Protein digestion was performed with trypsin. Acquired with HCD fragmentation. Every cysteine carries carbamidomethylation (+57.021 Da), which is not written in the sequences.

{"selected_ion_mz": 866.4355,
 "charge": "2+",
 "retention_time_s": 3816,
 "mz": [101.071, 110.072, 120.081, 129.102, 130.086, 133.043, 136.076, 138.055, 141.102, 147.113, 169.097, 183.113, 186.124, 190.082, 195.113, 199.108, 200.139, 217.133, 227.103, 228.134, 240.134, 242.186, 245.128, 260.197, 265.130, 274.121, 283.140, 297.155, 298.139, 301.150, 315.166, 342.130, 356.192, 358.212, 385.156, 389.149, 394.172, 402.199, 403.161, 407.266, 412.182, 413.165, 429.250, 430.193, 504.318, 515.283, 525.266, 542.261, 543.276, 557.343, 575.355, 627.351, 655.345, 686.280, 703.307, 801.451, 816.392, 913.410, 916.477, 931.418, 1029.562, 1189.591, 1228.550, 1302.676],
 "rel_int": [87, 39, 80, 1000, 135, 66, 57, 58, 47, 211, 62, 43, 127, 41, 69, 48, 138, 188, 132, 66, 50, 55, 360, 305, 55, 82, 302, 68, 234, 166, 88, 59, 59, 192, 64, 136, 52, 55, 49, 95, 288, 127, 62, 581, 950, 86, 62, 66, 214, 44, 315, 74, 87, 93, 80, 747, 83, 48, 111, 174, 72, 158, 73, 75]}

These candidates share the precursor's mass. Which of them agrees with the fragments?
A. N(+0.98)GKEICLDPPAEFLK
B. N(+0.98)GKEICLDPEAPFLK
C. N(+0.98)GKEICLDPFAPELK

The answer is B.

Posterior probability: 99%
Matched peaks:
| m/z | ion |
|---|---|
| 129.102 | y1-H2O |
| 504.318 | y4 |
| 801.451 | y7 |
| 430.193 | b4 |
| 245.128 | internal-PF |
| 575.355 | y5 |
| 260.197 | y2 |
| 283.140 | b3-H2O |
| 412.182 | b4-H2O |
| 298.139 | internal-PEA |
| 543.276 | b5 |
| 147.113 | y1 |
| 358.212 | internal-PFL |
| 217.133 | internal-PF-CO |
| 931.418 | b8 |
| 301.150 | b3 |
| 1189.591 | y10 |
| 389.149 | internal-CLD |
| 130.086 | y1-NH3 |
| 227.103 | internal-PE |
| 413.165 | b4-NH3 |
| 186.124 | internal-GK |
| 916.477 | y8 |
| 407.266 | y3 |
| 686.280 | b6-NH3 |
| 315.166 | internal-GKE |
| 655.345 | internal-PEAPFL |
| 515.283 | y9++ |
| 816.392 | b7 |
| 274.121 | internal-IC |
| 703.307 | b6 |
| 120.081 | immonium F |
| 1302.676 | y11 |
| 1228.550 | b11 |
| 1029.562 | y9 |
| 297.155 | internal-GKE-H2O |
| 133.043 | immonium C(cam) |
| 542.261 | internal-PEAPF |
| 429.250 | internal-APFL |
| 169.097 | internal-AP |
| 525.266 | b5-H2O |
| 342.130 | internal-DPE |
| 242.186 | y2-H2O |
| 402.199 | a4 |
| 199.108 | internal-PE-CO |
| 913.410 | b8-H2O |
| 141.102 | internal-AP-CO |